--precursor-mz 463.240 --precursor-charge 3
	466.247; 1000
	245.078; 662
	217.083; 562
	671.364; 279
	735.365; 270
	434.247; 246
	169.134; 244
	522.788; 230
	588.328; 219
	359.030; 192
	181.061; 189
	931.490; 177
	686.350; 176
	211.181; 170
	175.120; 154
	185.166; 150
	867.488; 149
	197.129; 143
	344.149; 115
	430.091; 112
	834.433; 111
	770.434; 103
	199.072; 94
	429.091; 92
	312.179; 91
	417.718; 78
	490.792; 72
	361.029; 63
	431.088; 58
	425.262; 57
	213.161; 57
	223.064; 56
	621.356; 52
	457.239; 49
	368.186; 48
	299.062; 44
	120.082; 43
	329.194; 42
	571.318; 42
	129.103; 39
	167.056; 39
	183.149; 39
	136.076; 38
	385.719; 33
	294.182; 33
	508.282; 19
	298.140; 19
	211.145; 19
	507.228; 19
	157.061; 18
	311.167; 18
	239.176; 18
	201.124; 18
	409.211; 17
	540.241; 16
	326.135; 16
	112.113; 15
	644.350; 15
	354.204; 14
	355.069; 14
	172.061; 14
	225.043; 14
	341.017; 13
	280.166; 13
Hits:
- DEVLPVM[Oxidation]YIHR: very strong
Mods: oxidation on M7; Elemental formula: C62H98N16O18S; Theoretical neutral mass: 1386.6966 Da; From protein: Smad nuclear-interacting protein 1 (SNIP1, Q8TAD8); Protein positions: 267-277; Residues whose order the peaks leave open: D1-E2
Annotated peaks: 175.12 -> y1 | 312.18 -> y2 | 425.26 -> y3 | 588.33 -> y4 | 735.37 -> y5 | 368.19 -> y5^2 | 834.43 -> y6 | 417.72 -> y6^2 | 931.49 -> y7 | 466.25 -> y7^2 | 522.79 -> y8^2 | 245.08 -> b2 | 344.15 -> b3 | 671.36 -> y5-CH4SO | 770.43 -> y6-CH4SO | 385.72 -> y6-CH4SO^2 | 409.21 -> y6-NH3^2 | 867.49 -> y7-CH4SO | 434.25 -> y7-CH4SO^2 | 490.79 -> y8-CH4SO^2 | 326.14 -> b3-H2O | 217.08 -> a2 | 457.24 -> precursor-H2O^3 | 169.13 -> internal-PV-CO | 183.15 -> internal-LP-CO | 185.17 -> internal-VL-CO | 197.13 -> internal-PV | 211.15 -> internal-LP | 213.16 -> internal-VL | 507.23 -> internal-PVM[Oxidation]Y | 136.08 -> imm(Y)

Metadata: Sample organism: Homo sapiens. Peptide fragmentation: HCD.